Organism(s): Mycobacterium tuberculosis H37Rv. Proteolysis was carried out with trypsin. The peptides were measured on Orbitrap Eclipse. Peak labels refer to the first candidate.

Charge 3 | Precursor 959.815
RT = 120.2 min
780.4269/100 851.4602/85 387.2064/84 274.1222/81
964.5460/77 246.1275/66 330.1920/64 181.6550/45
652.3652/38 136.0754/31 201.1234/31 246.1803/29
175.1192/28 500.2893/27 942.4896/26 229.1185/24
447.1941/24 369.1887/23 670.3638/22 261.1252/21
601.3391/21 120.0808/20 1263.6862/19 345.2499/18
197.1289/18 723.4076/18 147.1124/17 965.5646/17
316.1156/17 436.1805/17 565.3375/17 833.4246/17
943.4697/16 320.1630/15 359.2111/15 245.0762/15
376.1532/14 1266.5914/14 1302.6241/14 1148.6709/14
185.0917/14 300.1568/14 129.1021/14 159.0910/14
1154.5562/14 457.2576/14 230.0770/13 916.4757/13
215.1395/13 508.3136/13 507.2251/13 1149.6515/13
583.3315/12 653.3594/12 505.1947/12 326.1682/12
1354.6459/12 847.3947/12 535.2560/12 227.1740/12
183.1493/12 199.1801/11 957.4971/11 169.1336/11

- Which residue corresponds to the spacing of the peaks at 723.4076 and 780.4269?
  A residue mass of 57.0215, that of glycine (G), matches the observed gap of 57.0193.

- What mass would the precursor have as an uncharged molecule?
  A neutral mass of 2876.423 Da follows from (m/z − 1.00728) × 3.

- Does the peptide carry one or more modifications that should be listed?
  Yes, the peptide carries carbamidomethylation on C1 and oxidation on M13.

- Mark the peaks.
  y1: 147.11
y2: 246.18
y3: 345.25
y4: 508.31
y5: 565.34
y6: 652.37
y7: 723.41
y8: 780.43
y9: 851.46
y10: 964.55
y12: 1148.67
y13: 1263.69
b2: 274.12
b3: 387.21
b4: 500.29
b5: 601.34
b10: 1154.56
y1-18: 129.10
b3-18: 369.19
b5-18: 583.33
b6-18: 670.36
b7-18: 833.42
a2: 246.13
a3: 359.21
LT-18 internal: 197.13
LI-28 internal: 199.18
LD-28 internal: 201.12
LT internal: 215.14
LI internal: 227.17
LD internal: 229.12
DE internal: 245.08
M[Oxidation]L internal: 261.13
LDA internal: 300.16
DEA internal: 316.12
GYV internal: 320.16
M[Oxidation]LD internal: 376.15
AM[Oxidation]LD internal: 447.19
immonium Y: 136.08

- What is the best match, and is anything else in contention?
  C[Carbamidomethyl]LILTSYTSDEAM[Oxidation]LDAILAGASGYVVK - 0.99

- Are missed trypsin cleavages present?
  None were missed.

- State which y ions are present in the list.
  y1, y2, y3, y4, y5, y6, y7, y8, y9, y10, y12 and y13.